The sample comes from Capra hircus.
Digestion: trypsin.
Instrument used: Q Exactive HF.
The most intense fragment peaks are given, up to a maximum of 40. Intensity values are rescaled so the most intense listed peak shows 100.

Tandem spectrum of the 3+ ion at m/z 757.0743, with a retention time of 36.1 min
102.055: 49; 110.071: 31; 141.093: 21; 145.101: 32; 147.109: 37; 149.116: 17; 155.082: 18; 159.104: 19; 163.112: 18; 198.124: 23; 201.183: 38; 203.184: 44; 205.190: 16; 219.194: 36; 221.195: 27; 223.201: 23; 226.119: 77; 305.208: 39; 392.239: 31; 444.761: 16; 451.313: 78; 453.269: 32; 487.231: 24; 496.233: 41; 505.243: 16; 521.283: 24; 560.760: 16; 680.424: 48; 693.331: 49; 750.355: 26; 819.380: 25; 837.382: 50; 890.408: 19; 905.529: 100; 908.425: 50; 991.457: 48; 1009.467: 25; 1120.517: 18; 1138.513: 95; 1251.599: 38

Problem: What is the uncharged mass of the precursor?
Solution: 2268.201 Da, where the mass equals 3 times (m/z − 1.00728).

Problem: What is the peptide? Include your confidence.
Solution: [iTRAQ8plex]-SEGDGSATELLPQTQK[iTRAQ8plex]
Confidence in the match: near certain

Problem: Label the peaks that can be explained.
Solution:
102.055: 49 imm E; 110.071: 31 ?; 141.093: 21 ?; 145.101: 32 ?; 147.109: 37 ?; 149.116: 17 ?; 155.082: 18 ?; 159.104: 19 ?; 163.112: 18 ?; 198.124: 23 int. PQ-CO; 201.183: 38 ?; 203.184: 44 ?; 205.190: 16 ?; 219.194: 36 ?; 221.195: 27 ?; 223.201: 23 ?; 226.119: 77 int. PQ; 305.208: 39 whole tag; 392.239: 31 b1; 444.761: 16 y5-NH3++; 451.313: 78 y1; 453.269: 32 y5++; 487.231: 24 ?; 496.233: 41 ?; 505.243: 16 ?; 521.283: 24 b2; 560.760: 16 ?; 680.424: 48 y3; 693.331: 49 b4; 750.355: 26 b5; 819.380: 25 b6-H2O; 837.382: 50 b6; 890.408: 19 b7-H2O; 905.529: 100 y5; 908.425: 50 b7; 991.457: 48 b8-H2O; 1009.467: 25 b8; 1120.517: 18 b9-H2O; 1138.513: 95 b9; 1251.599: 38 b10

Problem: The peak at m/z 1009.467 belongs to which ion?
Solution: Ion: b8. m/z: 1009.467. Corresponds to the first 8 residues (SEGDGSAT), charge 1+.

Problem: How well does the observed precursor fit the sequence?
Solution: Taking 757.0759 as the calculated m/z, the error equals -2.1 ppm.